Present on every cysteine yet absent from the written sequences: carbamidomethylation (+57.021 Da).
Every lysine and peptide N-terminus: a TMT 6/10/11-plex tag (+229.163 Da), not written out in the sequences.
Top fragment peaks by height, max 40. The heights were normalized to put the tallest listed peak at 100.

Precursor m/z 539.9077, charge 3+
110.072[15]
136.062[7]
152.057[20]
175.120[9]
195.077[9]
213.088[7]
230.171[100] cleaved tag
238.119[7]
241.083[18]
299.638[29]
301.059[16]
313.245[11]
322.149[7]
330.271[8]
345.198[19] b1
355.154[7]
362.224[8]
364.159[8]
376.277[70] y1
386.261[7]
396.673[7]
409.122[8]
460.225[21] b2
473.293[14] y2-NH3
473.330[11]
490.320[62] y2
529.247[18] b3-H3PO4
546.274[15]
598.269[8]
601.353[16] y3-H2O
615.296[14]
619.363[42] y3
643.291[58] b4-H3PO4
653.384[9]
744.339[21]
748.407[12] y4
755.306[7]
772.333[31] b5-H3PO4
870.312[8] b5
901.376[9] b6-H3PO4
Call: DDS[Phospho]NEEENK
Reliability: 0.99
Not ruled out: none found
Chemical formula: C56[13C]8H103N14[15N]2O30P; Precursor mass error: +2.5 ppm; Matched intensity: 62%; Source protein: Thioredoxin-related transmembrane protein 4 (Tmx4, Q8C0L0); Position in protein: 245-253; Species: Mus musculus; Order taken from the database: S3-E5

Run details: Species of origin: Mus musculus. Sample details: strain: C57BL/6J; material: pancreatic islets.